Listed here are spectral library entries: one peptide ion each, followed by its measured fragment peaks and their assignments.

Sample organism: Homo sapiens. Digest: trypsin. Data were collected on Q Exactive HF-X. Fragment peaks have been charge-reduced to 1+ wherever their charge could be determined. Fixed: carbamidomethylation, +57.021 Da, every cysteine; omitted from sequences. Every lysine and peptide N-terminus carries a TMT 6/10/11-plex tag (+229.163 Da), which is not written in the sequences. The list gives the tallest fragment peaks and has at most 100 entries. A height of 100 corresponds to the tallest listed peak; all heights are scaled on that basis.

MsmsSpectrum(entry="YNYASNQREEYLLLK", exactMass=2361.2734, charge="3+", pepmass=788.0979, mz_values=[110.071,120.081,133.043,136.076,158.136,173.150,175.119,175.156,188.159,213.712,213.721,230.170,248.180,329.238,333.237,354.177,365.238,376.276,393.233,406.390,489.359,490.317,507.276,577.351,602.443,715.527,741.375,766.792,805.462,837.470,872.560,878.591,1058.561,1071.122,1100.670,1302.747,1373.784,1443.823,1456.700,1468.674,1484.692,1647.760,1760.843,1873.925,1971.048,2051.025,2133.116,2160.049,2190.134,2207.159,2298.337,2345.262,2362.274], intensity_values=[8,3,1,5,1,1,4,1,2,4,5,32,4,2,1,1,2,14,2,1,5,1,2,1,5,1,3,1,1,2,4,1,1,2,3,5,5,3,2,1,3,2,3,5,4,3,3,1,5,41,3,7,100], assignment=["","","","imm Y","","","","","","","","tag ion","","","","","a(1)","y(1)","b(1)","","y(2)","","b(2)","","y(3)","y(4)","b(4)","","","","","y(5)","","","","","","","a(10)","","b(10)","b(11)","b(12)","b(13)","","","","","","","","","prec"])
Estimated confidence: very high

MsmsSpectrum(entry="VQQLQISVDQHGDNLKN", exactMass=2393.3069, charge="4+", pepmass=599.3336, mz_values=[101.071,102.055,110.071,120.081,159.113,171.113,175.119,181.097,186.088,187.108,197.129,199.108,201.124,215.155,226.083,229.152,230.170,237.666,242.150,258.145,264.109,273.212,279.161,292.104,293.182,295.140,296.122,301.207,301.243,329.239,376.276,386.261,386.297,389.207,390.193,400.277,414.292,433.298,450.199,457.298,468.209,471.313,474.324,476.307,488.340,489.361,490.320,496.204,528.335,546.382,547.345,557.363,572.378,585.357,588.429,616.399,666.330,668.394,685.420,696.388,698.441,699.462,713.416,717.477,743.478,765.400,774.411,788.510,826.500,848.484,876.478,885.527,889.496,894.490,894.499,906.542,991.509,1014.579,1026.553,1061.554,1079.574,1083.628,1096.596,1133.721,1137.585,1147.689,1191.591,1208.613,1248.736,1269.638,1276.731,1361.820,1368.710,1389.816,1438.715,1455.740,1517.875,1568.826,1795.100,2281.485], intensity_values=[9,3,17,7,2,6,4,4,3,3,4,4,3,2,3,3,46,3,2,5,8,5,6,10,3,3,4,25,3,14,46,3,5,2,2,2,26,2,3,17,6,49,7,3,36,61,4,5,3,4,3,4,2,34,30,8,9,9,10,7,7,9,61,11,5,3,5,4,6,3,3,3,12,4,3,4,3,6,14,2,4,3,4,12,4,5,2,8,6,4,22,5,3,7,3,8,4,5,100,58], assignment=["imm Q","","imm H","","","","","","","","","","","","","","tag ion","","","","","","","","","","","","a(1)","b(1)","","","","","","","","","","b(2)","","","","","","","y(2)","","","","","a(3)","","b(3)","","","","","","","b(4)","","","","","","","","b(5)","","","","y(6)","","","","","","y(7)","","","","","","y(8)-NH3","","","","","y(9)","","","y(10)","","y(11)-NH3","y(11)","","y(12)","",""])
Estimated confidence: very high

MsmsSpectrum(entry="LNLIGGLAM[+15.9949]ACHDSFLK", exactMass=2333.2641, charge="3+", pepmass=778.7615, mz_values=[110.071,120.081,133.043,136.076,155.082,157.133,165.055,171.113,173.150,175.119,175.156,182.081,186.153,188.160,200.140,204.080,219.080,227.103,228.135,230.170,232.075,248.181,253.094,266.125,270.102,281.070,298.097,302.182,315.260,321.145,340.126,341.218,343.255,344.213,347.102,359.214,376.276,413.125,429.303,447.314,457.298,472.296,484.161,489.360,542.387,546.382,554.359,559.284,570.382,586.341,633.415,636.429,646.363,655.471,683.466,687.390,723.461,740.487,794.420,796.476,797.509,800.473,820.477,838.489,882.599,907.511,910.593,913.555,924.534,957.536,975.548,981.631,1027.598,1044.571,1064.668,1128.658,1135.579,1135.707,1199.701,1206.615,1267.735,1289.651,1295.737,1360.692,1378.801,1436.823,1547.823,1564.881,1587.813,1611.816,1616.841,1634.850,1665.933,1693.926,1700.901,1753.932,1781.923,2114.155,2270.276,2334.271], intensity_values=[91,18,17,10,3,3,3,3,6,5,3,6,3,4,6,4,6,3,14,91,4,5,24,5,7,4,8,4,14,3,4,4,21,3,6,5,75,8,6,10,27,3,3,48,19,3,4,4,47,4,7,28,4,8,52,8,84,26,4,12,100,10,5,67,15,3,59,5,5,6,57,52,3,3,15,6,19,10,3,15,8,13,9,6,7,3,21,6,4,4,4,5,4,17,3,3,3,13,36,3], assignment=["imm H","imm F","imm C(cam)","","","","","int. IG","","","","","","","int. NL-CO","int. AC-CO","int. AM[+15.9949]","","int. NL","tag ion","int. AC","","int. HD","","int. CH-CO","","int. CH","","a(1)","","int. HDS","int. NLI","b(1)","","","","y(1)","int. CHD","a(2)","","b(2)","","int. ACHD","y(2)","a(3)","","","y(7)-H2O++","b(3)","","","y(3)","","a(4)","b(4)","","y(4)","b(5)","","","b(6)","","y(5)-H2O","y(5)","a(7)","","b(7)","","","y(6)-H2O","y(6)","b(8)","","","b(9)-CH4SO","b(9)","y(7)","b(10)-CH4SO","b(10)","y(8)","","y(9)-CH4SO","b(11)-CH4SO","y(10)-CH4SO","","","b(13)-CH4SO","","y(13)-CH4SO","b(13)","","b(14)-CH4SO","","","y(14)-CH4SO","","b(15)-CH4SO","","","prec"])
Estimated confidence: very high